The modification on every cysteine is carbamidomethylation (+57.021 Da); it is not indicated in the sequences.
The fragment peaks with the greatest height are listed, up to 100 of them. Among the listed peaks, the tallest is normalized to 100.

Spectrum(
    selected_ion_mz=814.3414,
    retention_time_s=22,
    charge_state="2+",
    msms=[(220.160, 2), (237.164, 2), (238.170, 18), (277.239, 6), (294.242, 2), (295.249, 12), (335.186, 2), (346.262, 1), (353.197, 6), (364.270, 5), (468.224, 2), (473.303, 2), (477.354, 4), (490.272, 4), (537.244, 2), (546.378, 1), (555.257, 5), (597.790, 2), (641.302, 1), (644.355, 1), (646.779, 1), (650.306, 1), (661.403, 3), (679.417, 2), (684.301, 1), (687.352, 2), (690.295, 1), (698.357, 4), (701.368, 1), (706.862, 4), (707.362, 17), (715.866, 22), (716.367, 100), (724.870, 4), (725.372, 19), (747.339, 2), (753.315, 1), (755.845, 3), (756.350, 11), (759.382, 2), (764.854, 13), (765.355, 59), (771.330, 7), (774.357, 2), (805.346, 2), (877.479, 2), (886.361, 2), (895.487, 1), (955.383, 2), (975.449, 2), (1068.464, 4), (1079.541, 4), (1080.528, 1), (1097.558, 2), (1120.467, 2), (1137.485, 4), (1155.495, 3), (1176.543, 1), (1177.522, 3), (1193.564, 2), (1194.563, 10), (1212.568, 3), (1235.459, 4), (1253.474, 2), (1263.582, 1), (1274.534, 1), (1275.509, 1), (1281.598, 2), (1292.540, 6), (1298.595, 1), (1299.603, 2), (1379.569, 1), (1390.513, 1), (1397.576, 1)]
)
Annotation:
238.170  y2 +SK[+4.0251]
353.197  y3 +D
468.224  y4 +D
555.257  y5 +S
684.301  y6 +E
771.330  y7 +S
886.361  y8 +D
295.249  b2 +R[+6.0201]K[+4.0251]
1390.513  b11
220.160  y2-H2O
335.186  y3-H2O
537.244  y5-H2O
753.315  y7-H2O
955.383  y9-H3PO4
1068.464  y10-H3PO4
1235.459  y11-H3PO4
277.239  b2-H2O
364.270  b3-H3PO4
477.354  b4-H3PO4
644.355  b5-H3PO4
759.382  b6-H3PO4
975.449  b8-H3PO4
1177.522  b10-H3PO4
1292.540  b11-H3PO4
646.779  b11-H3PO4++
1379.569  b12-H3PO4
690.295  b12-H3PO4++
765.355  precursor-H3PO4++
805.346  precursor-H2O++
Peptide candidates:
#1 R[+6.0201]K[+4.0251]S[+79.9663]LS[+79.9663]DSESDDSK[+4.0251] (prob. 99%)
PTMs: a heavy SILAC label on R1, a SILAC label on K2, phosphorylation on S3, phosphorylation on S5 and a SILAC label on K13
Mass error: -2.4 ppm
Intensity explained: 38%
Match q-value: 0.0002
Protein's organism: Homo sapiens
Neutral mass: 1626.668 Da
Residues the ladder does not order: R1-K2, S3-S5, S12-K13

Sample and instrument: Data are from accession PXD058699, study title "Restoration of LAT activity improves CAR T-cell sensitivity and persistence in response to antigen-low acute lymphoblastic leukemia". The sample was taken from Homo sapiens. Sample details: strain: Jurkat (CD22BBz CAR clone) co-incubated with NALM6; material: cells; time: 15 min co-incubation; extract: phosphopeptides (TiO2 and Fe-NTA enrichment); fraction: high pH fraction 6. Digestion: trypsin. Instrument = Q Exactive HF-X; fragmentation = HCD.